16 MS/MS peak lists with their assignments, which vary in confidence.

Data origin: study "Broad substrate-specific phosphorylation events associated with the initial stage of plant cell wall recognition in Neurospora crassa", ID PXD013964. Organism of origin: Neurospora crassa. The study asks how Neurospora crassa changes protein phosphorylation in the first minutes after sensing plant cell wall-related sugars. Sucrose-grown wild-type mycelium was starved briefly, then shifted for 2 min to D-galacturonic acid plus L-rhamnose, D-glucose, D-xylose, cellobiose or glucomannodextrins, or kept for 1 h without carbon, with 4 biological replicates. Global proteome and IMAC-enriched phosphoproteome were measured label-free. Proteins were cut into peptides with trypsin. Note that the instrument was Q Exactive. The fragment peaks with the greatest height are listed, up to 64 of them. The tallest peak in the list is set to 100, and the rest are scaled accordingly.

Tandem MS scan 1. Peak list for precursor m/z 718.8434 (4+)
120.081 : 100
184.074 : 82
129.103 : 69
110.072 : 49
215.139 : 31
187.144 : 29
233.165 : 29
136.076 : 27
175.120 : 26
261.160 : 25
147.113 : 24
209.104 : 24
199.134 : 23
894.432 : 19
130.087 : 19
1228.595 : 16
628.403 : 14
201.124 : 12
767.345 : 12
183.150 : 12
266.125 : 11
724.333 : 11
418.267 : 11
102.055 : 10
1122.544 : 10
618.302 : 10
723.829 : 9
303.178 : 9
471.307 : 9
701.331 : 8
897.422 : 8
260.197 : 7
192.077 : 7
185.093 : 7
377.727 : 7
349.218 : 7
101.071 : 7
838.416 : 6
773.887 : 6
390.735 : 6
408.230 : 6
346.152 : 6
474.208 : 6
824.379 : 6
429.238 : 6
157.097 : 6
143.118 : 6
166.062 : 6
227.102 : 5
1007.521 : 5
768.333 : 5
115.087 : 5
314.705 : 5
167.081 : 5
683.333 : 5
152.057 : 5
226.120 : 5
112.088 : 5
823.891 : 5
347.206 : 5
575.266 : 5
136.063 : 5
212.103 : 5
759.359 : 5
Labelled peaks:
147.113 y1
260.197 y2
418.267 y4
628.403 y6
314.705 y6 2+
1228.595 y12
227.102 b2
129.103 y1-H2O
130.087 y1-NH3
201.124 y4-NH3 2+
349.218 y7-H3PO4 2+
346.152 b3-H2O
474.208 b4-H2O
102.055 a1
101.071 imm Q
110.072 imm H
120.081 imm F
136.076 imm Y
Plausible peptides:
- EPHQTYGSLSTFHGTGAFGTS[+79.9663]PISALK as its M+1 isotope (0.35)
- EPHQTY[+79.9663]GSLSTFHGTGAFGTSPISALK as its M+1 isotope (0.25)
- EPHQTYGS[+79.9663]LSTFHGTGAFGTSPISALK as its M+1 isotope (0.10)
- EPHQTYGSLS[+79.9663]TFHGTGAFGTSPISALK as its M+1 isotope (0.05)
Measured neutral mass: 2871.344 Da (M+1 peak)

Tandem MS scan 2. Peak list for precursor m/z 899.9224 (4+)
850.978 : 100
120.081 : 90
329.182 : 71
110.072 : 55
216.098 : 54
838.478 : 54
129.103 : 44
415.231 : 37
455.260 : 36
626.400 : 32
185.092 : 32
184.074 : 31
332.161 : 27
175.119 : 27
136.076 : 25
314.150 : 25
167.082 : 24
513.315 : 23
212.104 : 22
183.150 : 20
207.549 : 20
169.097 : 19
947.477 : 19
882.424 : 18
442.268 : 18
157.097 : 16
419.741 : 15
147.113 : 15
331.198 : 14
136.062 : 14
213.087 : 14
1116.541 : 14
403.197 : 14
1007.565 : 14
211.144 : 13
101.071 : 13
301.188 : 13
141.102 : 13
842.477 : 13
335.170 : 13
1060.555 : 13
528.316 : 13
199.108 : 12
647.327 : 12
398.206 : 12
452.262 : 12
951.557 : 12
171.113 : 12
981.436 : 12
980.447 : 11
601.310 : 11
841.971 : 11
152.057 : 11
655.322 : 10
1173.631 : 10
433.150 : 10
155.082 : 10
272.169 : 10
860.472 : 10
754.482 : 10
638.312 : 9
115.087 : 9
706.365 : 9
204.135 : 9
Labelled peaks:
147.113 y1
204.135 y2
415.231 y4
1116.541 y11
185.092 b2
332.161 b3
403.197 b4
129.103 y1-H2O
398.206 y4-NH3
167.082 b2-H2O
314.150 b3-H2O
157.097 a2
101.071 imm Q
110.072 imm H
120.081 imm F
136.076 imm Y
Plausible peptides:
- PSFAPDQNS[+79.9663]PIYQHSPAVVHLNPAGQYGQPNGK as its M+1 isotope (0.30)
- PSFAPDQN[+0.9840]S[+79.9663]PIYQHSPAVVHLNPAGQYGQPNGK (0.10)
- PSFAPDQNS[+79.9663]PIYQHSPAVVHLN[+0.9840]PAGQYGQPNGK (0.10)
Measured neutral mass: 3595.660 Da (M+1 peak)

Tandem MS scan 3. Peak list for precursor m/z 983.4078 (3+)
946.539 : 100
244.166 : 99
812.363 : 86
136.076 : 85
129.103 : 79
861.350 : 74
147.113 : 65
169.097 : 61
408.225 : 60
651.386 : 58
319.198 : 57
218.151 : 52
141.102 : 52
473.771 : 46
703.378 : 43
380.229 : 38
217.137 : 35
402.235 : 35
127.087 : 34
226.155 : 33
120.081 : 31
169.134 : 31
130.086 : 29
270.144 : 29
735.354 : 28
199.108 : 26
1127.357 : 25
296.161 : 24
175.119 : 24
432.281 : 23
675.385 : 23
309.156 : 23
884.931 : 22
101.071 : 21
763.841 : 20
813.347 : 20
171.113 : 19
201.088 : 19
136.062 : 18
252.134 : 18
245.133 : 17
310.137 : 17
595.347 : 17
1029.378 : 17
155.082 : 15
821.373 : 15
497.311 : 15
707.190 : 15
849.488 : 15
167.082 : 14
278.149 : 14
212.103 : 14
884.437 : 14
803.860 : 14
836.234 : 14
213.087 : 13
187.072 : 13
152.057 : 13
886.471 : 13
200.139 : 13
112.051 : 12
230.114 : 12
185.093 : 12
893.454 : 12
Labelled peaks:
147.113 y1
218.151 y2
402.235 y4
735.354 y14 2+
129.103 y1-H2O
130.086 y1-NH3
200.139 y2-H2O
101.071 imm Q
120.081 imm F
Plausible peptides:
- DGSGEDTAS[+79.9663]IDSDFPPTHSDFSQAPSAK as its M+2 isotope (0.15)
- DGSGEDT[+79.9663]ASIDSDFPPTHSDFSQAPSAK as its M+2 isotope (0.10)
- DGS[+79.9663]GEDTASIDSDFPPTHSDFSQAPSAK as its M+2 isotope (0.10)
- DGSGEDTASIDS[+79.9663]DFPPTHSDFSQAPSAK as its M+2 isotope (0.10)
Measured neutral mass: 2947.202 Da (M+2 peak)

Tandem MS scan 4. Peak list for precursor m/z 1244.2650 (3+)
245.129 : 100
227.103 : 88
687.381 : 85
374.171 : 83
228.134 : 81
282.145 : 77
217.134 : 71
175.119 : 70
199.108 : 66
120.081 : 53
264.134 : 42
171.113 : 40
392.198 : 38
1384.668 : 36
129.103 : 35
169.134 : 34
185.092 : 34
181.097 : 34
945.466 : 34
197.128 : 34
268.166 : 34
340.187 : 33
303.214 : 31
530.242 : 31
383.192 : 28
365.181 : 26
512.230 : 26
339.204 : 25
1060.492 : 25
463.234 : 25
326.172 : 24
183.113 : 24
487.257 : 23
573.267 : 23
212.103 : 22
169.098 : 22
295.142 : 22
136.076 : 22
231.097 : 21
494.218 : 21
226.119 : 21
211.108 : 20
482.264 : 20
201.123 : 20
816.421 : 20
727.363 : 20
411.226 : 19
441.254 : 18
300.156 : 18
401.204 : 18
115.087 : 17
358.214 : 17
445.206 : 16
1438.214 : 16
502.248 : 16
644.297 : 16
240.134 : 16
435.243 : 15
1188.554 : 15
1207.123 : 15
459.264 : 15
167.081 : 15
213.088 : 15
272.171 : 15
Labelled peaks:
175.119 y1
303.214 y2
687.381 y6
816.421 y7
945.466 y8
1060.492 y9
1188.554 y10
1384.668 y12
228.134 b2
211.108 b2-NH3
282.145 int(PTT-H2O)
300.156 int(PTT)
358.214 int(PFL)
374.171 int(EPF)
392.198 int(PFF)
401.204 int(PTTT)
459.264 int(PFLT)
463.234 int(PFFA)
530.242 int(PTTTE)
120.081 imm F
Plausible peptides:
- INPTTTEPFFAPFLTLNSSVS[+79.9663]PVQDEEPASEKR as its M+2 isotope (0.80)
- INPTTTEPFFAPFLTLNSS[+79.9663]VSPVQDEEPASEKR as its M+2 isotope (0.05)
Species: Neurospora crassa
Measured neutral mass: 3729.773 Da (M+2 peak)

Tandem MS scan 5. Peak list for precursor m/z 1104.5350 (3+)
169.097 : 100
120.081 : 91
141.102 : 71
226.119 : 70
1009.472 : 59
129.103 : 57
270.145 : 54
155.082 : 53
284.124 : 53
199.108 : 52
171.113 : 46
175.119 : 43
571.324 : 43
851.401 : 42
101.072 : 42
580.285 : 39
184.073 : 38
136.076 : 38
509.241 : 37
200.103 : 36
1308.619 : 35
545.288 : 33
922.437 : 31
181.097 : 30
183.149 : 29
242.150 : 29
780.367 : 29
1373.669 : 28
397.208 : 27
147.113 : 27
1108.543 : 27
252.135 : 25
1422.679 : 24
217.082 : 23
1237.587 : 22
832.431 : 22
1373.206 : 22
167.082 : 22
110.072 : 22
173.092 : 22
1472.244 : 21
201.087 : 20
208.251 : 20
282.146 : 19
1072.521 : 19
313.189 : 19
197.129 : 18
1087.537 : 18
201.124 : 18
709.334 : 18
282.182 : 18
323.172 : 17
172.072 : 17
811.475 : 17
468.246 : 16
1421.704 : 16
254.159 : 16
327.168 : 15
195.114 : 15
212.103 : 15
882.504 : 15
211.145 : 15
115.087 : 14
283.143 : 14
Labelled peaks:
175.119 y1
509.241 y5
580.285 y6
709.334 y7
780.367 y8
851.401 y9
922.437 y10
1009.472 y11
1108.543 y12
1237.587 y13
1308.619 y14
1421.704 y15
832.431 y17 2+
1373.669 y27 2+
169.097 b2
270.145 b3
468.246 b5
1373.206 y28-H3PO4 2+
1472.244 y30-H3PO4 2+
252.135 b3-H2O
141.102 a2
242.150 a3
171.113 int(PT-CO)
173.092 int(AE-CO)
181.097 int(PT-H2O)
199.108 int(PT)
201.087 int(AE)
327.168 int(PTQ)
397.208 int(PTPT)
101.072 imm Q
136.076 imm Y
Plausible peptides:
- APTPTPTQTLTGRSS[+79.9663]AEIIAEVSAAAEAGGYGR as its M+1 isotope (0.25)
- APTPTPTQTLTGRS[+79.9663]SAEIIAEVSAAAEAGGYGR as its M+1 isotope (0.25)
- APTPTPTQT[+79.9663]LTGRSSAEIIAEVSAAAEAGGYGR as its M+1 isotope (0.25)
- APTPTPTQTLT[+79.9663]GRSSAEIIAEVSAAAEAGGYGR as its M+1 isotope (0.15)
Species: Neurospora crassa
Measured neutral mass: 3310.583 Da (M+1 peak)

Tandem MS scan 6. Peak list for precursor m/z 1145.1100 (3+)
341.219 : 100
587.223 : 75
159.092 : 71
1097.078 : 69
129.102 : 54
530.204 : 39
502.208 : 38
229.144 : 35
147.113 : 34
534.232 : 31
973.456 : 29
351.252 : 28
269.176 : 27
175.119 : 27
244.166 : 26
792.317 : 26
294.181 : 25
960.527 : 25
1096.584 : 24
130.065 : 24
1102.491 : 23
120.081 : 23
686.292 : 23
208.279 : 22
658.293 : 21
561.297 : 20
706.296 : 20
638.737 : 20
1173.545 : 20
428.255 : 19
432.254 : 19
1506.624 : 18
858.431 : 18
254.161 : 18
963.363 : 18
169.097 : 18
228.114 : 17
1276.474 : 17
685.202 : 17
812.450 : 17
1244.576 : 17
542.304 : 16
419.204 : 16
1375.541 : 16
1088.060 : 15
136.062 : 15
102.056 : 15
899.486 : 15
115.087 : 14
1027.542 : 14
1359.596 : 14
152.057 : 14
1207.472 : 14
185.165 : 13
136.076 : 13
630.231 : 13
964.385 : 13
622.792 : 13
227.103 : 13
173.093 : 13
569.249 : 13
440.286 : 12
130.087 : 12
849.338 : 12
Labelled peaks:
147.113 y1
432.254 y3
561.297 y4
419.204 b3
534.232 b4
792.317 b6
849.338 b7
129.102 y1-H2O
130.087 y1-NH3
858.431 y7-H3PO4
973.456 y8-H3PO4
1173.545 y10-H3PO4
1244.576 y11-H3PO4
622.792 y11-H3PO4 2+
1359.596 y12-H3PO4
1276.474 b11-H3PO4
638.737 b11-H3PO4 2+
1375.541 b12-H3PO4
102.056 imm E
120.081 imm F
159.092 imm W
Plausible peptides:
- RFDDEEGNES[+79.9663]DVLDSWDAAEDS[+79.9663]EVEREK as its M+2 isotope (0.99)
Formula: C134H201N37O65P2
Calculated monoisotopic mass: 3430.3035 Da
Species: Neurospora crassa
Measured neutral mass: 3432.308 Da (M+2 peak)

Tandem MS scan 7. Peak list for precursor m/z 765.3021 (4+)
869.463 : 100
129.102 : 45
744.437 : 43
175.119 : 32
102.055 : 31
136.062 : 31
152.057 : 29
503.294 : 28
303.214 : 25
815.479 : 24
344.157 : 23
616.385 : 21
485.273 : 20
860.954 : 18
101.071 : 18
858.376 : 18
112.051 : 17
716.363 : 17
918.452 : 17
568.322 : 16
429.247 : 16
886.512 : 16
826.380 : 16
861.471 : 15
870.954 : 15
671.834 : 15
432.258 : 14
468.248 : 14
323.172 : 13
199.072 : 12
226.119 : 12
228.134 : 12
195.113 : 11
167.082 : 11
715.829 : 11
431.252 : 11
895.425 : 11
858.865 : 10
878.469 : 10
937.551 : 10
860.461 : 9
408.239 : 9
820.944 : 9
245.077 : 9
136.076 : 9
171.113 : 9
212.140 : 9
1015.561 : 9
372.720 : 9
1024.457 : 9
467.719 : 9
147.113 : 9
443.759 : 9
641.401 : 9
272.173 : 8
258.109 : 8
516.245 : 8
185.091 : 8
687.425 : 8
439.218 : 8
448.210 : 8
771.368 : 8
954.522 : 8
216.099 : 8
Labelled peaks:
175.119 y1
303.214 y2
432.258 y3
503.294 y4
616.385 y5
744.437 y7
372.720 y7 2+
815.479 y8
408.239 y8 2+
886.512 y9
443.759 y9 2+
1015.561 y10
485.273 b4
671.834 y13-H3PO4 2+
468.248 b4-NH3
895.425 b8-H3PO4
448.210 b8-H3PO4 2+
1024.457 b9-H3PO4
101.071 imm Q
102.055 imm E
Plausible peptides:
- KVEQPS[+79.9663]EDEAES[+79.9663]ES[+79.9663]EEEAAGALAEKR (0.90)
Formula: C114H187N32O60P3
Calculated monoisotopic mass: 3057.1778 Da
Species: Neurospora crassa
Measured neutral mass: 3057.179 Da

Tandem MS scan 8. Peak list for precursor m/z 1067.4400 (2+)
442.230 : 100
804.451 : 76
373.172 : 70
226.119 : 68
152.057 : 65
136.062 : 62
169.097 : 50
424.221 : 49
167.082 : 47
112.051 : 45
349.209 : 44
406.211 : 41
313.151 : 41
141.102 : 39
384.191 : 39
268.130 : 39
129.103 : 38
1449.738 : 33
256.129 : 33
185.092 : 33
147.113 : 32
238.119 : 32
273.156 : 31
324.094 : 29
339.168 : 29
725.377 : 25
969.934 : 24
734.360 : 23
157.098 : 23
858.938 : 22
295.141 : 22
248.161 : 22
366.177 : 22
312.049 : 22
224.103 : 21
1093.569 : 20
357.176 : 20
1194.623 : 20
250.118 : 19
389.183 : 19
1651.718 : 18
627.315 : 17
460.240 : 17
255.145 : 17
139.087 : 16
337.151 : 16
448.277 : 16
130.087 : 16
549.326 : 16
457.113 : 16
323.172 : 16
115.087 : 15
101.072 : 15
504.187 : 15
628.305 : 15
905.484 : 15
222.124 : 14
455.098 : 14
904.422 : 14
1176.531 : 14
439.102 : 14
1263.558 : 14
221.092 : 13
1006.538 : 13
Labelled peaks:
147.113 y1
169.097 b2
256.129 b3
384.191 b4
129.103 y1-H2O
130.087 y1-NH3
442.230 y4-H3PO4
627.315 y7-H3PO4
904.422 y10-H3PO4
1176.531 y14-H3PO4
1263.558 y15-H3PO4
1651.718 y18-H3PO4
238.119 b3-H2O
366.177 b4-H2O
141.102 a2
226.119 int(GAP)
295.141 int(PSQ-H2O)
313.151 int(PSQ)
389.183 int(PQY)
101.072 imm Q
Plausible peptides:
- APSQPQYSGSGAGGYGGAPS[+79.9663]EK as its M+1 isotope (0.70)
Measured neutral mass: 2132.865 Da (M+1 peak)

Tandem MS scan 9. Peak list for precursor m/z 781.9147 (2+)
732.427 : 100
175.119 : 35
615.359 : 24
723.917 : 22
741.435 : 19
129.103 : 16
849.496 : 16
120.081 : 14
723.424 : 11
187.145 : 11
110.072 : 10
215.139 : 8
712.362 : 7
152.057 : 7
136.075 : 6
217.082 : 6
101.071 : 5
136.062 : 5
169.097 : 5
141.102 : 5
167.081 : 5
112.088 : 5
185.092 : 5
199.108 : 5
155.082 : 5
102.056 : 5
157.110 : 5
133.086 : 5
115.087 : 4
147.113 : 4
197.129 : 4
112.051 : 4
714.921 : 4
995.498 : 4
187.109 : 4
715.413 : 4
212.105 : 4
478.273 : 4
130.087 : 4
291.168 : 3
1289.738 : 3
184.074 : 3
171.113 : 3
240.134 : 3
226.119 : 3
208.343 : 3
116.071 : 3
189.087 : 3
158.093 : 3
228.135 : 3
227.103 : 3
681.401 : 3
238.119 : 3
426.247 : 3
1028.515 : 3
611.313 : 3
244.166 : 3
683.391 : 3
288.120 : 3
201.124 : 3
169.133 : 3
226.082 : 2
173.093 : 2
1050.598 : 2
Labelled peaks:
175.119 y1
615.359 y6
681.401 b7
157.110 y1-H2O
158.093 y1-NH3
1050.598 y11-H3PO4
849.496 b9-H3PO4
1289.738 b14-H3PO4
732.427 prec-H3PO4 2+
112.088 imm R-NH3
Plausible peptides:
- RVASPAVVS[+79.9663]PGTGKR as its M+1 isotope (0.55)
Measured neutral mass: 1561.815 Da (M+1 peak)

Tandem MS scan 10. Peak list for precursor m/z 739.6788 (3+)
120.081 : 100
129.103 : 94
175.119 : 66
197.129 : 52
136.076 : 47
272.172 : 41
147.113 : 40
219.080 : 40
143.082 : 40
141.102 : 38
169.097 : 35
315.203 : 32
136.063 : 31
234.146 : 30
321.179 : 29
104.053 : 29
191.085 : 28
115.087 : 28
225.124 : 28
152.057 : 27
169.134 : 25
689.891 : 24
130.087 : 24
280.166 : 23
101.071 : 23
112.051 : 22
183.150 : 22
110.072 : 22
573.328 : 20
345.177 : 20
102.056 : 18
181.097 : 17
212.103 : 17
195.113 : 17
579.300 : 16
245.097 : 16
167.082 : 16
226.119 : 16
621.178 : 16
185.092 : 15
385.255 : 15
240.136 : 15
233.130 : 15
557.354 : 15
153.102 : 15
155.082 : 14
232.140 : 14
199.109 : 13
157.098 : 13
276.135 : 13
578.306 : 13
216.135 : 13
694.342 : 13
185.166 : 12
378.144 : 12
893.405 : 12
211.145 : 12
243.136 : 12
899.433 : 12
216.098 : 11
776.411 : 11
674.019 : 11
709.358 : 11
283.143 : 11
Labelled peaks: none
Plausible peptides: no reliable match
Measured neutral mass: 2216.015 Da

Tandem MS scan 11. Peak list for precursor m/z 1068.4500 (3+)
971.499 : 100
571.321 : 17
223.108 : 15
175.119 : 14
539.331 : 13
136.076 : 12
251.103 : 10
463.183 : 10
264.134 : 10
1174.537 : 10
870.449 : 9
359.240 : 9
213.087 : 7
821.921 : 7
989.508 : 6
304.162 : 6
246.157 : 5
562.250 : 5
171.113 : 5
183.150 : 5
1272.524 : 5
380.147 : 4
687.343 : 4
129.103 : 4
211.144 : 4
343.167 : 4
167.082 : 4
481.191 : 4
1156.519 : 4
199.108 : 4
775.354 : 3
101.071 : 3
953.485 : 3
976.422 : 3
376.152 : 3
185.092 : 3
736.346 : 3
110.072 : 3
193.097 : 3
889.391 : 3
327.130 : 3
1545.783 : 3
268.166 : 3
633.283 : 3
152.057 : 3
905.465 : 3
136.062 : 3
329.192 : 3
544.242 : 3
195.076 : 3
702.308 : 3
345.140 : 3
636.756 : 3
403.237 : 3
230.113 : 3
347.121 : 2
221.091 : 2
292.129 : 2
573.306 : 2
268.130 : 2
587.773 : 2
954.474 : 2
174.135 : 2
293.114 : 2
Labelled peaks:
175.119 y1
304.162 y2
1272.524 y11
636.756 y11 2+
251.103 b2
380.147 b3
481.191 b4
573.306 y5-H3PO4
327.130 y5-H2O 2+
687.343 y6-H3PO4
889.391 y8-H3PO4
976.422 y9-H3PO4
1174.537 y11-H3PO4
587.773 y11-H3PO4 2+
463.183 b4-H2O
562.250 b5-H2O
633.283 b6-H2O
223.108 a2
230.113 int(ASA)
268.166 int(PLG)
345.140 int(QTD)
347.121 int(SGSD)
101.071 imm Q
136.076 imm Y
Plausible peptides:
- SYETVASASGSDPLGYQTDPTSSDNS[+79.9663]SIER as its M+2 isotope (0.55)
- SYETVASASGSDPLGYQTDPTSSDNSS[+79.9663]IER as its M+2 isotope (0.30)
Species: Neurospora crassa
Measured neutral mass: 3202.328 Da (M+2 peak)

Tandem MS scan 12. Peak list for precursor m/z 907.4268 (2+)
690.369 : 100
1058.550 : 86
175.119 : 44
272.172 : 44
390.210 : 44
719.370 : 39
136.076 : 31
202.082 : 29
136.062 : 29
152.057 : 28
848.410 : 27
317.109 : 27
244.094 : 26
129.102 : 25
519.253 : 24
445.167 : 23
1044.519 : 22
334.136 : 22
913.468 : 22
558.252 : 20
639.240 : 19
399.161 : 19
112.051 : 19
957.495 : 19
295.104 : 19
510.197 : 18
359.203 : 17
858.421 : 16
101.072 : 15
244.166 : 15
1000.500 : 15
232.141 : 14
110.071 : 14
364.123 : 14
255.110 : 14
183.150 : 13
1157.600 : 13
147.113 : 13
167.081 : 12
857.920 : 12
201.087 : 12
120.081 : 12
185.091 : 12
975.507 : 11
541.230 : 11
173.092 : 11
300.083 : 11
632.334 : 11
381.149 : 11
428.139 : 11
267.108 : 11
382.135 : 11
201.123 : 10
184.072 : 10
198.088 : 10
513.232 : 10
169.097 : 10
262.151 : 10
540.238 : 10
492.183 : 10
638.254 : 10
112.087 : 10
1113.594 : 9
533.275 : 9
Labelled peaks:
175.119 y1
272.172 y2
359.203 y3
690.369 y6
975.507 y9
202.082 b2
317.109 b3
445.167 b4
558.252 b5
957.495 y9-H2O
1044.519 y10-H3PO4
1157.600 y11-H3PO4
184.072 b2-H2O
300.083 b3-NH3
428.139 b4-NH3
540.238 b5-H2O
541.230 b5-NH3
101.072 imm Q
110.071 imm H
112.087 imm R-NH3
Plausible peptides:
- SNDQLLS[+79.9663]PTSPPHSPR as its M+1 isotope (0.45)
- SNDQLLSPTS[+79.9663]PPHSPR as its M+1 isotope (0.40)
Species: Neurospora crassa
Measured neutral mass: 1812.839 Da (M+1 peak)

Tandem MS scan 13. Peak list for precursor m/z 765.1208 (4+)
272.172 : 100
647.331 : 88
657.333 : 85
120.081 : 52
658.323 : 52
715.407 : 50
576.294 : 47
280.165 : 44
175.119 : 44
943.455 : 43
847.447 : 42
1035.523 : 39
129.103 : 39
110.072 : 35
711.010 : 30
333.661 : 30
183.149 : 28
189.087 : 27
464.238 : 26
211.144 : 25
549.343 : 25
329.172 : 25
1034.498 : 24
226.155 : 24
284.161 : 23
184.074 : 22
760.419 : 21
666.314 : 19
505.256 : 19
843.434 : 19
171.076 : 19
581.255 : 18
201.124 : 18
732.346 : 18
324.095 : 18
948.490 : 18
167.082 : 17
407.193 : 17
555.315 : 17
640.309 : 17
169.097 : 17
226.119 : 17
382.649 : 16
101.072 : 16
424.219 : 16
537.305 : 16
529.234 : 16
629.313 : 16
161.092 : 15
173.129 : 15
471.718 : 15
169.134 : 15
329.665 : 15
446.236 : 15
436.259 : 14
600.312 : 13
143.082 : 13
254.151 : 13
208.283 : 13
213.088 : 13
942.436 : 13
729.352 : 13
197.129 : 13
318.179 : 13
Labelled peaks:
175.119 y1
272.172 y2
189.087 b2
600.312 y6-H3PO4
729.352 y7-H3PO4
1034.498 y10-H3PO4
943.455 y19-H3PO4 2+
171.076 b2-H2O
284.161 b3-H2O
555.315 b6-H2O
161.092 a2
436.259 int(IQPP)
581.255 int(PPDGVD)
101.072 imm Q
110.072 imm H
Plausible peptides:
- TSIASIASTIQPPDGVDLSAPAHETTGS[+79.9663]PR as its M+1 isotope (0.30)
- TSIASIASTIQPPDGVDLSAPAHET[+79.9663]TGSPR as its M+1 isotope (0.15)
- TSIASIASTIQPPDGVDLSAPAHETT[+79.9663]GSPR as its M+1 isotope (0.10)
Measured neutral mass: 3056.454 Da (M+1 peak)

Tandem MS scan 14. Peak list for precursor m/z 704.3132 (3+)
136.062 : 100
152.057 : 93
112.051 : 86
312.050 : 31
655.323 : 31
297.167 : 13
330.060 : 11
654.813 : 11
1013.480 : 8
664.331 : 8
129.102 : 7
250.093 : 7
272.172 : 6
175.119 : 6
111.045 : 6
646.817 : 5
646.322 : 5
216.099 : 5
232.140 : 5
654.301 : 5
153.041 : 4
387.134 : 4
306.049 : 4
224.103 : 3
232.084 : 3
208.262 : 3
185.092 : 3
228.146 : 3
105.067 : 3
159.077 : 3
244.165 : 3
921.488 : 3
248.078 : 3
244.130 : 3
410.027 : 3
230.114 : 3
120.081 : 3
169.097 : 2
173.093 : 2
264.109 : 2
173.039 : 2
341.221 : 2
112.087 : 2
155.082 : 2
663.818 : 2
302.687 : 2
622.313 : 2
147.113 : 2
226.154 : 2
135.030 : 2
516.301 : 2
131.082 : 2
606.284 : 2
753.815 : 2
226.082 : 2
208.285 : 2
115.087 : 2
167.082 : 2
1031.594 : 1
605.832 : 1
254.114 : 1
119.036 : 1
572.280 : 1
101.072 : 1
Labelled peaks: none
Plausible peptides: unidentified
Measured neutral mass: 2109.918 Da

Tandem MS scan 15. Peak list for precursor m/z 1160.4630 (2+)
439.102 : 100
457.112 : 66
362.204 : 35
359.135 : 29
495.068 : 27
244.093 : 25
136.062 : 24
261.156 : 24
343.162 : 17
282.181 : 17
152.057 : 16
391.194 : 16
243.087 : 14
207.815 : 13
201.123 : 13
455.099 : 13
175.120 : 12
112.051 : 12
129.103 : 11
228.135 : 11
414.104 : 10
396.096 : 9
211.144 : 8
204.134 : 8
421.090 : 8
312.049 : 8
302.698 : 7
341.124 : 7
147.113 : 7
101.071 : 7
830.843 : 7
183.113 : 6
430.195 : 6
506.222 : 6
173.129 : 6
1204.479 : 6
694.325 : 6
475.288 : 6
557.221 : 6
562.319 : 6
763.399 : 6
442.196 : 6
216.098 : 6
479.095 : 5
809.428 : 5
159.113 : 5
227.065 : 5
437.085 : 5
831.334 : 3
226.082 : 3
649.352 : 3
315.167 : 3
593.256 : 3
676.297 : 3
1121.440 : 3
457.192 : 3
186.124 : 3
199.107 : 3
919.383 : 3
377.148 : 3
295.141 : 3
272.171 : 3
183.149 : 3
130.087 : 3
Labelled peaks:
175.120 y1
391.194 y3
506.222 y4
593.256 y5
201.123 b2
676.297 y6-H3PO4
919.383 y8-H3PO4
1121.440 y10-H3PO4
183.113 b2-H2O
282.181 b3-H2O
173.129 a2
101.071 imm Q
Plausible peptides:
- ISVQDPSSNATSDNET[+79.9663]SDSER as its M+1 isotope (0.60)
- ISVQDPSSNATSDNETS[+79.9663]DSER as its M+1 isotope (0.10)
- ISVQDPSSNATS[+79.9663]DNETSDSER as its M+1 isotope (0.05)
Measured neutral mass: 2318.911 Da (M+1 peak)

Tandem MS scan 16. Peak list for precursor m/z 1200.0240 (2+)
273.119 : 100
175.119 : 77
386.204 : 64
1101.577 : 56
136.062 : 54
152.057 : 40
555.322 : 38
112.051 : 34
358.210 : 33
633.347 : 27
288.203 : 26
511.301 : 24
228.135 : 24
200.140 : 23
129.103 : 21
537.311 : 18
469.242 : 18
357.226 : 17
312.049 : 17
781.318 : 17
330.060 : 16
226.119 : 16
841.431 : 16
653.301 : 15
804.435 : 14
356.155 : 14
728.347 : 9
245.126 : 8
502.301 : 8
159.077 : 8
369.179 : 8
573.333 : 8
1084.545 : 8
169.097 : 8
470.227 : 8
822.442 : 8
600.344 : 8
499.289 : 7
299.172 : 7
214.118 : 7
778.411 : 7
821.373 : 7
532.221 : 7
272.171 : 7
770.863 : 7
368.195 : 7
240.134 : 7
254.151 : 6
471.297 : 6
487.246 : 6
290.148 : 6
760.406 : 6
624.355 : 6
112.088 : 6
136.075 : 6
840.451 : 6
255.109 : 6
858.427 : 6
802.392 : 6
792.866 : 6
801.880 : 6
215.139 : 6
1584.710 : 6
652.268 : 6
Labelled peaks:
175.119 y1
288.203 y2
653.301 y5
159.077 b2
273.119 b3
386.204 b4
499.289 b5
600.344 b6
357.226 y3-H3PO4
555.322 y5-H3PO4
840.451 y8-H3PO4
255.109 b3-H2O
368.195 b4-H2O
369.179 b4-NH3
245.126 a3
358.210 a4
299.172 int(ANL)
112.088 imm R-NH3
Plausible peptides:
- SANLITPQDS[+79.9663]SHEPTSPTS[+79.9663]LR as its M+1 isotope (0.35)
- SANLITPQDSS[+79.9663]HEPTSPTS[+79.9663]LR as its M+1 isotope (0.20)
- SANLITPQDSSHEPTS[+79.9663]PTS[+79.9663]LR as its M+1 isotope (0.15)
Measured neutral mass: 2398.033 Da (M+1 peak)